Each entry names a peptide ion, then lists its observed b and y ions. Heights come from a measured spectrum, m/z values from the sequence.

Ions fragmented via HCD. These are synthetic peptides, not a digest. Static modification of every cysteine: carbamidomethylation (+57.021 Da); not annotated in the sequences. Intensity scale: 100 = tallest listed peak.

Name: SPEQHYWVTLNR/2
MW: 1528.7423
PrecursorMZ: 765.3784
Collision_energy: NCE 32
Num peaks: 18
175.12 25 y1
185.09 20 b2
289.16 9 y2
314.13 16 b3
402.25 3 y3
442.19 11 b4
503.29 29 y4
544.79 17 y8 2+
579.25 21 b5
602.36 30 y5
673.34 3 y10 2+
721.86 20 y11 2+
742.32 11 b6
788.44 77 y6
951.50 100 y7
1088.56 66 y8
1216.62 19 y9
1345.66 15 y10

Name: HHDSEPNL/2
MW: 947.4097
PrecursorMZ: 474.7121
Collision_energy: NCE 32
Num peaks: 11
132.10 26 y1
239.10 7 b4 2+
246.14 12 y2
275.13 69 b2
303.62 7 b5 2+
343.20 24 y3
352.14 36 b6 2+
390.15 20 b3
477.18 18 b4
606.23 100 b5
817.32 25 b7

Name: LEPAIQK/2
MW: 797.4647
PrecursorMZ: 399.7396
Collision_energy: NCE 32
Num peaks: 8
147.11 8 y1
243.13 35 b2
275.17 29 y2
278.68 47 y5 2+
388.26 25 y3
459.29 24 y4
556.35 100 y5
685.39 3 y6

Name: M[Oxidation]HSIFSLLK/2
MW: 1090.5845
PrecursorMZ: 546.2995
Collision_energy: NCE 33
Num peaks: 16
147.11 67 y1
260.20 44 y2
285.10 64 b2
360.16 3 b6 2+
372.13 21 b3
373.28 10 y3
460.31 18 y4
472.78 41 y8 2+
485.22 16 b4
607.38 24 y5
632.29 18 b5
719.32 22 b6
720.47 24 y6
807.50 100 y7
832.40 19 b7
944.56 14 y8

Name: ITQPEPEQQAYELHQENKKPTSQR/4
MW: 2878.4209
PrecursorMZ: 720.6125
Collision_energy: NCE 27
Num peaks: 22
215.14 9 b2
294.66 3 y5 2+
343.20 5 b3
569.29 3 b5
586.64 2 y14 3+
588.31 17 y5
608.33 3 y10 2+
610.31 3 y15 3+
676.86 5 y11 2+
695.69 3 y17 3+
716.40 3 y6
733.40 5 y12 2+
771.05 91 y19 3+
797.92 6 y13 2+
814.07 3 y20 3+
846.42 100 y21 3+
879.45 11 y14 2+
889.10 3 y22 3+
914.97 11 y15 2+
979.00 5 y16 2+
1043.03 6 y17 2+
1156.07 25 y19 2+

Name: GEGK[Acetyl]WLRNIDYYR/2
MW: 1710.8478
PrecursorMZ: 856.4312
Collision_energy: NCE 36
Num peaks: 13
175.12 41 y1
187.07 6 b2
357.18 4 b6 2+
501.25 100 y3
616.27 6 y4
763.40 29 y11 2+
843.40 17 y6
869.46 12 b7
983.51 6 b8
1096.59 6 b9
1211.62 81 b10
1374.68 6 b11
1537.74 5 b12

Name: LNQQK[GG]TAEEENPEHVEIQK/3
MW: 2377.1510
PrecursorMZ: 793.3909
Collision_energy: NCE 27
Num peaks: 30
147.11 24 y1
228.13 30 b2
275.17 18 y2
356.19 27 b3
377.22 12 y6 2+
388.26 15 y3
484.25 16 b4
490.26 54 y8 2+
517.30 17 y4
547.29 32 y9 2+
611.81 16 y10 2+
616.37 18 y5
676.33 19 y11 2+
726.39 11 b5
740.85 14 y12 2+
753.43 30 y6
776.37 40 y13 2+
826.89 100 y14 2+
931.44 9 b15 2+
947.96 60 y15 2+
979.52 71 y8
995.96 22 b16 2+
1011.99 32 y16 2+
1027.52 12 b8
1052.50 10 b17 2+
1076.02 22 y17 2+
1093.56 27 y9
1116.53 21 b18 2+
1222.61 11 y10
1399.64 11 b11

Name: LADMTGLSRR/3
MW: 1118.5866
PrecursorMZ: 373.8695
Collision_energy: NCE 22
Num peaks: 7
175.12 2 y1
185.13 9 b2
300.16 1 b3
345.21 3 y6 2+
410.73 21 y7 2+
468.24 100 y8 2+
503.76 100 y9 2+